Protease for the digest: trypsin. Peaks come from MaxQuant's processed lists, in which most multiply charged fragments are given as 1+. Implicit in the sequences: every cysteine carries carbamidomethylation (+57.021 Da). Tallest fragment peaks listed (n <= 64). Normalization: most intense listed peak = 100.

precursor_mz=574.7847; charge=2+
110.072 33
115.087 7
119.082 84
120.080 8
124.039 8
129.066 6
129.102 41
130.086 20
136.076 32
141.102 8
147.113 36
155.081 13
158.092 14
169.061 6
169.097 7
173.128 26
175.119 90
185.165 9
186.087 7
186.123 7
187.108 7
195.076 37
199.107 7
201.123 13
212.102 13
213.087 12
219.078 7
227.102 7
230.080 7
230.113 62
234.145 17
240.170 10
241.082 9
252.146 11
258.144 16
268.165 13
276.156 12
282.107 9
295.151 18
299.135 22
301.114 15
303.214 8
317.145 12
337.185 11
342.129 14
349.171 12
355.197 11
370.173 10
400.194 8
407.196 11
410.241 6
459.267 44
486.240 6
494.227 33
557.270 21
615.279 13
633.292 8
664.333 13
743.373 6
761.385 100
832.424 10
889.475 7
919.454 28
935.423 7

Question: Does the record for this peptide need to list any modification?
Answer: No modification to report.

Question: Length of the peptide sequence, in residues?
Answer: A total of 11 residues.

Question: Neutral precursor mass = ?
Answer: 1147.555 Da, the result of (m/z minus 1.00728) times 2.

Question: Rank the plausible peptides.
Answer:
* TQSAPGISMEK (0.99)

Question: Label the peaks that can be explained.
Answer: 761.385 = y(7), 230.113 = b(2), 129.102 = y(1)-H2O, 147.113 = y(1), 494.227 = y(4), 919.454 = y(9), 299.135 = b(3)-H2O, 130.086 = y(1)-NH3, 295.151 = y(5)-H2O 2+, 258.144 = y(2)-H2O, 212.102 = b(2)-H2O, 664.333 = y(6), 268.165 = internal-PGI, 615.279 = internal-PGISME, 317.145 = b(3), 276.156 = y(2), 213.087 = b(2)-NH3, 355.197 = internal-PGIS, 407.196 = y(3), 832.424 = y(8), 370.173 = b(4)-H2O, 743.373 = y(7)-H2O, 486.240 = internal-PGISM

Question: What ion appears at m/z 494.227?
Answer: m/z 494.227 corresponds to y(4), i.e. the last 4 residues (SMEK), charge 1+.

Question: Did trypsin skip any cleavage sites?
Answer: Zero missed sites.

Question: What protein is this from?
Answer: SFRICE_014256 (SFRICE_014256, A0A2H1VYG6, Spodoptera frugiperda), residues 780 to 790 (not unique: other genes encoding it, 1).